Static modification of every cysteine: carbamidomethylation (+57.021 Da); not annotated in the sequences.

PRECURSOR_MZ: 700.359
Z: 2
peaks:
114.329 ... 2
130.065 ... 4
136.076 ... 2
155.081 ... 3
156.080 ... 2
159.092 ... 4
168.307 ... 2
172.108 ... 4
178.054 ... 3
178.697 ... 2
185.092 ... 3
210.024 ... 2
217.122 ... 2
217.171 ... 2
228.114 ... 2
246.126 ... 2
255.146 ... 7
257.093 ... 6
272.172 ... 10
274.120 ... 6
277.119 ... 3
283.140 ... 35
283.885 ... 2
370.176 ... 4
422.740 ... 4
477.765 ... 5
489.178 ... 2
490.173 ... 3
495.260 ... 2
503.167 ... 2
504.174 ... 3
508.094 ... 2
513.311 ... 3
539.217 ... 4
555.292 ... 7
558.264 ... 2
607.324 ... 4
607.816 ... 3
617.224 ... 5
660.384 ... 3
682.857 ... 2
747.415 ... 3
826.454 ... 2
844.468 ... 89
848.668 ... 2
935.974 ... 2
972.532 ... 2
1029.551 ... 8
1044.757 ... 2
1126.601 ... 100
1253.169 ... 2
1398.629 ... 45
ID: WSPGQPSFLQPR
Confidence: 0.99
Modified residues: none
Formula: C65H94N18O17
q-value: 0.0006
Protein match: Protein CASC3 (CASC3, O15234)
Location: 476-487
Protein's organism: Homo sapiens
Precursor neutral mass: 1398.703 Da
Residues whose order the peaks leave open: L9-Q10, P11-R12
Identified fragments: 1126.601 y10, 844.468 y7, 283.140 PGQ internal, 272.172 y2, 1029.551 y9, 255.146 y2-NH3, 555.292 y10-NH3++, 274.120 b2, 477.765 y8-H2O++, 607.324 y11++, 539.217 b5-NH3, 422.740 y7++, 370.176 SPGQ internal, 159.092 imm W, 513.311 y4, 747.415 y6, 660.384 y5, 155.081 PG internal, 185.092 SP internal, 972.532 y8, 826.454 y7-H2O, 246.126 a2

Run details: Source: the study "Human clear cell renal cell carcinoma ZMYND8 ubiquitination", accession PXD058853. The origin of the sample is Homo sapiens. Sample conditions: strain: HEK293T; material: cell lysate immunoprecipitate; genotype: overexpression of tagged ZMYND8, ubiquitin and SPOP. The protease used was trypsin. Measurements were performed with LTQ Orbitrap Elite as the instrument. The software merged each recognised isotope cluster into one peak at charge 1.